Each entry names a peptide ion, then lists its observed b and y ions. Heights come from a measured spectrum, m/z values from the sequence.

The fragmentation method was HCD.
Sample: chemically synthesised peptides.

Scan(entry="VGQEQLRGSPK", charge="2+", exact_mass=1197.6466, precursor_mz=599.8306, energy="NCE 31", peak_list=[
    (147.113, 63, "y1"),
    (157.097, 76, "b2"),
    (244.166, 776, "y2"),
    (285.156, 157, "b3"),
    (331.198, 51, "y3"),
    (388.219, 89, "y4"),
    (414.198, 84, "b4"),
    (457.756, 27, "y8^2"),
    (478.251, 49, "b9^2"),
    (521.786, 333, "y9^2"),
    (544.320, 172, "y5"),
    (550.296, 999, "y10^2"),
    (655.341, 21, "b6"),
    (657.404, 233, "y6"),
    (785.463, 281, "y7"),
    (811.442, 106, "b7"),
    (868.464, 59, "b8"),
    (914.505, 458, "y8"),
    (955.496, 843, "b9"),
    (1042.564, 63, "y9"),
    (1099.585, 183, "y10")
])

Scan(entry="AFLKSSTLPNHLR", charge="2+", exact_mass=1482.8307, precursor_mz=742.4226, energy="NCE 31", peak_list=[
    (175.119, 126, "y1"),
    (219.113, 399, "b2"),
    (288.203, 34, "y2"),
    (332.197, 101, "b3"),
    (460.292, 35, "b4"),
    (547.324, 89, "b5"),
    (576.828, 287, "y10^2"),
    (633.370, 171, "y11^2"),
    (636.358, 489, "y5"),
    (706.904, 35, "y12^2"),
    (749.442, 111, "y6"),
    (848.488, 59, "b8"),
    (850.489, 139, "y7"),
    (937.521, 349, "y8"),
    (1024.553, 999, "y9"),
    (1152.648, 202, "y10"),
    (1265.732, 51, "y11")
])

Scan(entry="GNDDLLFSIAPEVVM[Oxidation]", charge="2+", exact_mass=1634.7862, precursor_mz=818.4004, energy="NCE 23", peak_list=[
    (166.053, 219, "y1"),
    (265.122, 223, "y2"),
    (590.285, 684, "y5"),
    (628.294, 219, "b6"),
    (661.323, 999, "y6"),
    (775.362, 185, "b7"),
    (861.439, 335, "y8"),
    (975.478, 118, "b9"),
    (1008.507, 128, "y9"),
    (1470.747, 100, "b14")
])

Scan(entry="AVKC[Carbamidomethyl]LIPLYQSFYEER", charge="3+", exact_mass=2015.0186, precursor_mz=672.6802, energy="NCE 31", peak_list=[
    (171.113, 115, "b2"),
    (175.119, 410, "y1"),
    (304.162, 154, "y2"),
    (391.733, 127, "b7^2"),
    (572.323, 114, "b5"),
    (596.267, 317, "y4"),
    (666.317, 141, "y10^2"),
    (685.407, 540, "b6"),
    (743.336, 419, "y5"),
    (830.368, 999, "y6"),
    (895.543, 235, "b8"),
    (958.427, 770, "y7"),
    (1058.607, 92, "b9"),
    (1121.490, 502, "y8"),
    (1331.627, 114, "y10")
])

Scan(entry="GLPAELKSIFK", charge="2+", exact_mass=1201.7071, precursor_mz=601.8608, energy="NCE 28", peak_list=[
    (147.113, 17, "y1"),
    (171.113, 21, "b2"),
    (268.166, 10, "b3"),
    (294.181, 17, "y2"),
    (339.203, 3, "b4"),
    (407.265, 2, "y3"),
    (432.763, 6, "y7^2"),
    (455.274, 1, "b9^2"),
    (468.245, 4, "b5"),
    (494.297, 18, "y4"),
    (516.808, 999, "y9^2"),
    (573.350, 6, "y10^2"),
    (581.329, 8, "b6"),
    (622.392, 16, "y5"),
    (709.424, 1, "b7"),
    (735.476, 24, "y6"),
    (796.456, 3, "b8"),
    (864.519, 35, "y7"),
    (909.540, 6, "b9"),
    (935.556, 33, "y8"),
    (1032.609, 85, "y9"),
    (1056.609, 7, "b10")
])

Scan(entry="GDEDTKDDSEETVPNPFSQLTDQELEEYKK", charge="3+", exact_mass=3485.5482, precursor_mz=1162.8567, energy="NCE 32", peak_list=[
    (147.113, 122, "y1"),
    (438.271, 96, "y3"),
    (567.314, 129, "y4"),
    (646.268, 100, "b6"),
    (696.356, 140, "y5"),
    (809.440, 139, "y6"),
    (927.960, 948, "y15^2"),
    (1033.507, 999, "y17^2"),
    (1066.542, 114, "y8"),
    (1083.042, 121, "y18^2"),
    (1181.568, 261, "y9"),
    (1282.616, 461, "y10"),
    (1395.700, 100, "y11"),
    (1421.151, 89, "y24^2"),
    (1421.555, 581, "b13"),
    (1610.791, 159, "y13")
])

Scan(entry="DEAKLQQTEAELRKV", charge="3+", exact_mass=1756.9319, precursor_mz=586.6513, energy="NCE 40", peak_list=[
    (118.086, 35, "y1"),
    (245.077, 702, "b2"),
    (246.181, 143, "y2"),
    (258.187, 30, "y4^2"),
    (316.114, 116, "b3"),
    (322.708, 23, "y5^2"),
    (358.227, 61, "y6^2"),
    (402.282, 152, "y3"),
    (407.209, 17, "b7^2"),
    (422.748, 46, "y7^2"),
    (444.209, 83, "b4"),
    (457.733, 17, "b8^2"),
    (473.272, 29, "y8^2"),
    (515.366, 688, "y4"),
    (537.301, 24, "y9^2"),
    (557.293, 201, "b5"),
    (644.409, 407, "y5"),
    (685.352, 195, "b6"),
    (715.446, 999, "y6"),
    (721.920, 59, "y12^2"),
    (757.438, 41, "y13^2"),
    (844.489, 506, "y7"),
    (945.536, 399, "y8"),
    (1073.595, 122, "y9"),
    (1201.654, 70, "y10"),
    (1314.738, 41, "y11")
])

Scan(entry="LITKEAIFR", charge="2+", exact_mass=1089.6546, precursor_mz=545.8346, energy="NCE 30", peak_list=[
    (175.119, 95, "y1"),
    (227.175, 207, "b2"),
    (322.187, 36, "y2"),
    (328.223, 56, "b3"),
    (382.227, 131, "y6^2"),
    (432.751, 512, "y7^2"),
    (435.271, 44, "y3"),
    (456.318, 11, "b4"),
    (489.293, 193, "y8^2"),
    (506.309, 209, "y4"),
    (585.361, 31, "b5"),
    (635.351, 478, "y5"),
    (656.398, 13, "b6"),
    (763.446, 219, "y6"),
    (864.494, 999, "y7"),
    (977.578, 16, "y8")
])

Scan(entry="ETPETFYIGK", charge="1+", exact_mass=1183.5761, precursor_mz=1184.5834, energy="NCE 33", peak_list=[
    (147.113, 60, "y1"),
    (204.134, 496, "y2"),
    (231.098, 97, "b2"),
    (317.218, 513, "y3"),
    (328.150, 999, "b3"),
    (480.282, 970, "y4"),
    (558.241, 278, "b5"),
    (627.350, 503, "y5"),
    (705.309, 443, "b6"),
    (728.398, 450, "y6"),
    (868.372, 615, "b7"),
    (954.493, 969, "y8"),
    (981.456, 162, "b8"),
    (1055.541, 72, "y9")
])

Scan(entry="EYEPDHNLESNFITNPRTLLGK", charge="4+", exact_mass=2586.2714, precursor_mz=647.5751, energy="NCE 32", peak_list=[
    (147.113, 248, "y1"),
    (204.134, 509, "y2"),
    (293.113, 166, "b2"),
    (317.218, 142, "y3"),
    (371.564, 32, "y10^3"),
    (392.756, 148, "y7^2"),
    (449.777, 90, "y8^2"),
    (500.301, 824, "y9^2"),
    (556.843, 777, "y10^2"),
    (630.377, 567, "y11^2"),
    (652.022, 209, "y17^3"),
    (687.399, 246, "y12^2"),
    (690.364, 73, "y18^3"),
    (722.715, 610, "y19^3"),
    (730.915, 658, "y13^2"),
    (784.504, 573, "y7"),
    (795.436, 220, "y14^2"),
    (851.978, 126, "y15^2"),
    (898.547, 373, "y8"),
    (908.999, 147, "y16^2"),
    (977.529, 70, "y17^2"),
    (998.421, 39, "b8"),
    (999.595, 999, "y9"),
    (1035.042, 35, "y18^2"),
    (1112.679, 211, "y10"),
    (1259.747, 60, "y11")
])